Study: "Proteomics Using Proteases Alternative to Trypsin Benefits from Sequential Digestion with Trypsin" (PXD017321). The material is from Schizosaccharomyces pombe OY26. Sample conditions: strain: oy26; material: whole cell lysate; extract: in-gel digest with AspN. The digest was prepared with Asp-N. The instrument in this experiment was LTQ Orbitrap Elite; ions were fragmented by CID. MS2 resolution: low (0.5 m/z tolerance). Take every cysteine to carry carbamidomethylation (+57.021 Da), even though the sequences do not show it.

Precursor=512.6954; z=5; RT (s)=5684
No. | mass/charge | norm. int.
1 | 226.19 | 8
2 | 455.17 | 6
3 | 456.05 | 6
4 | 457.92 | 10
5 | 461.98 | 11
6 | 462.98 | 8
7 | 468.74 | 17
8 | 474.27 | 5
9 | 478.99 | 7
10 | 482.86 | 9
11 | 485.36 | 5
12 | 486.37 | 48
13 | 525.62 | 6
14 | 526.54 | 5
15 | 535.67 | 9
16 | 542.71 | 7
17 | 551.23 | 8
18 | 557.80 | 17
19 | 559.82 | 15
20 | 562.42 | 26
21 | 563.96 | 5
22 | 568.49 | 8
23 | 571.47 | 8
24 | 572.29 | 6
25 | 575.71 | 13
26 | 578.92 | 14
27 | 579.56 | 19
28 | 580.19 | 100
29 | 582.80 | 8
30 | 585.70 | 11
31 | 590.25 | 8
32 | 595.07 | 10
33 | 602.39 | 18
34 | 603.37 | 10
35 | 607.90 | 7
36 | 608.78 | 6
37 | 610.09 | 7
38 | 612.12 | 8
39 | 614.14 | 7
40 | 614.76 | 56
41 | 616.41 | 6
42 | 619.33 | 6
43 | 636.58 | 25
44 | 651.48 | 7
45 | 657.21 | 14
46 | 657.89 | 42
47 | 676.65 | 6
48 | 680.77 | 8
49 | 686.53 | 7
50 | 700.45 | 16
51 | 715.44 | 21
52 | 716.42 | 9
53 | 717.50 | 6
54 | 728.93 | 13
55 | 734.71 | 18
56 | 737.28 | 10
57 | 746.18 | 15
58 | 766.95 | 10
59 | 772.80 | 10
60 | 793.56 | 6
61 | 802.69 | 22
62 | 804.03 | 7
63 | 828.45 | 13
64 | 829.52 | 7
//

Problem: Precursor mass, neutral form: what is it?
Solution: 2558.441 Da; that is (m/z − 1.00728) times 5.

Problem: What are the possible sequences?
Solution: DKAFKESAARAIDSLKIINELVK [high, 99%]

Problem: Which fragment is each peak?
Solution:
| m/z | ion |
|---|---|
| 602.39 | y5 |
| 715.44 | y6 |
| 828.45 | y7 |
| 636.58 | y11(2+) |
| 486.37 | y13(3+) |
| 614.76 | y17(3+) |
| 590.25 | b5 |
| 746.18 | b14(2+) |
| 802.69 | b15(2+) |
| 226.19 | b2-H2O |
| 716.42 | y6+i |
| 829.52 | y7+i |

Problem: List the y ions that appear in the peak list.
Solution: y5, y6, y7, y11, y13 and y17.

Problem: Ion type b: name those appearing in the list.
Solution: b5, b14 and b15.

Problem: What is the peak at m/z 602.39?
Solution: At m/z 602.39: y5, corresponding to the last 5 residues (NELVK), charge 1+.

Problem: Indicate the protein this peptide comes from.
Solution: Putative glutathione S-transferase C460.02c (SPBC460.02c, B5BP46), residues 128 to 150.